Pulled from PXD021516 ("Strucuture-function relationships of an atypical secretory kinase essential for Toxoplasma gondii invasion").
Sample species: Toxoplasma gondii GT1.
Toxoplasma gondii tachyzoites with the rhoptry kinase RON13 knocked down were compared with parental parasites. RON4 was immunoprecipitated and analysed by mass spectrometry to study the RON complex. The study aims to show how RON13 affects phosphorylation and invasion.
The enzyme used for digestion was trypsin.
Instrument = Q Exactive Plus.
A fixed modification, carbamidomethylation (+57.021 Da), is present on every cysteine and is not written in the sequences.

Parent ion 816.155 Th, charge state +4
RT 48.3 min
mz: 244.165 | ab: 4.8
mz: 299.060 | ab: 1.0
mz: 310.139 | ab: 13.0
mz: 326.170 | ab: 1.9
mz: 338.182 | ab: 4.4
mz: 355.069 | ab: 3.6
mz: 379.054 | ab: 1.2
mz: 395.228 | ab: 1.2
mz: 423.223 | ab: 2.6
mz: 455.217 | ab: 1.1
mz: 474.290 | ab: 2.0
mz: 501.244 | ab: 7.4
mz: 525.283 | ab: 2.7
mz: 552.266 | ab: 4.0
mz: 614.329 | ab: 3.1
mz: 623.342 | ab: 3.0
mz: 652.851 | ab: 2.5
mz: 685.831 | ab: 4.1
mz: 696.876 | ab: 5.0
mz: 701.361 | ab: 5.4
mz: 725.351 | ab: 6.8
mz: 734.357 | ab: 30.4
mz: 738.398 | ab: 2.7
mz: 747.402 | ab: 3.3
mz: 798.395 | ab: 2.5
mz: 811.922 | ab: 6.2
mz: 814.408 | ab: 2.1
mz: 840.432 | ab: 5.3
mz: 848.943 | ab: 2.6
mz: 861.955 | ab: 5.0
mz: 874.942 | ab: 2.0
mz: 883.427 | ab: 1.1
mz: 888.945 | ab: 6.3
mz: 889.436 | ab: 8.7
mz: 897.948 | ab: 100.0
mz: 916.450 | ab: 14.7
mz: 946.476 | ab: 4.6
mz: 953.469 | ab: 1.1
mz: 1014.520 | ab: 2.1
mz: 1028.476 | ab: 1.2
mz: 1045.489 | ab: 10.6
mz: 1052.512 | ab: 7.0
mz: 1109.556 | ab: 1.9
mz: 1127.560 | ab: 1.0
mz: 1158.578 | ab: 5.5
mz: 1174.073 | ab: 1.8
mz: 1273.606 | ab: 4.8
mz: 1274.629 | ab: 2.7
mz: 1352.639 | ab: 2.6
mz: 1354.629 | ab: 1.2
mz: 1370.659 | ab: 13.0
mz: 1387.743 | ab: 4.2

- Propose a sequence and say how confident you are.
  RVWPERPQPVFTEGDPPDLETNSLYYR 0.99

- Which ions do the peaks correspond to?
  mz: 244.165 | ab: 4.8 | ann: ?
mz: 299.060 | ab: 1.0 | ann: ?
mz: 310.139 | ab: 13.0 | ann: int DPP
mz: 326.170 | ab: 1.9 | ann: int PDL
mz: 338.182 | ab: 4.4 | ann: y2
mz: 355.069 | ab: 3.6 | ann: ?
mz: 379.054 | ab: 1.2 | ann: ?
mz: 395.228 | ab: 1.2 | ann: ?
mz: 423.223 | ab: 2.6 | ann: int PPDL
mz: 455.217 | ab: 1.1 | ann: ?
mz: 474.290 | ab: 2.0 | ann: ?
mz: 501.244 | ab: 7.4 | ann: y3
mz: 525.283 | ab: 2.7 | ann: b8^2
mz: 552.266 | ab: 4.0 | ann: int PPDLE
mz: 614.329 | ab: 3.1 | ann: y4
mz: 623.342 | ab: 3.0 | ann: b10^2
mz: 652.851 | ab: 2.5 | ann: ?
mz: 685.831 | ab: 4.1 | ann: y11^2
mz: 696.876 | ab: 5.0 | ann: b11^2
mz: 701.361 | ab: 5.4 | ann: y5
mz: 725.351 | ab: 6.8 | ann: y12-18^2
mz: 734.357 | ab: 30.4 | ann: y12^2
mz: 738.398 | ab: 2.7 | ann: b12-18^2
mz: 747.402 | ab: 3.3 | ann: b12^2
mz: 798.395 | ab: 2.5 | ann: ?
mz: 811.922 | ab: 6.2 | ann: b13^2
mz: 814.408 | ab: 2.1 | ann: ?
mz: 840.432 | ab: 5.3 | ann: b14^2
mz: 848.943 | ab: 2.6 | ann: ?
mz: 861.955 | ab: 5.0 | ann: ?
mz: 874.942 | ab: 2.0 | ann: ?
mz: 883.427 | ab: 1.1 | ann: b23^3
mz: 888.945 | ab: 6.3 | ann: b15-18^2
mz: 889.436 | ab: 8.7 | ann: b15-17^2
mz: 897.948 | ab: 100.0 | ann: b15^2
mz: 916.450 | ab: 14.7 | ann: y7
mz: 946.476 | ab: 4.6 | ann: b16^2
mz: 953.469 | ab: 1.1 | ann: ?
mz: 1014.520 | ab: 2.1 | ann: ?
mz: 1028.476 | ab: 1.2 | ann: ?
mz: 1045.489 | ab: 10.6 | ann: y8
mz: 1052.512 | ab: 7.0 | ann: b18^2
mz: 1109.556 | ab: 1.9 | ann: ?
mz: 1127.560 | ab: 1.0 | ann: ?
mz: 1158.578 | ab: 5.5 | ann: y9
mz: 1174.073 | ab: 1.8 | ann: ?
mz: 1273.606 | ab: 4.8 | ann: y10
mz: 1274.629 | ab: 2.7 | ann: ?
mz: 1352.639 | ab: 2.6 | ann: y11-18
mz: 1354.629 | ab: 1.2 | ann: ?
mz: 1370.659 | ab: 13.0 | ann: y11
mz: 1387.743 | ab: 4.2 | ann: ?

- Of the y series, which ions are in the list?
  y2, y3, y4, y5, y7, y8, y9, y10, y11 and y12.

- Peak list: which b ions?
  b8, b10, b11, b12, b13, b14, b15, b16, b18 and b23.

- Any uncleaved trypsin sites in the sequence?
  Total missed: 1 (after R1).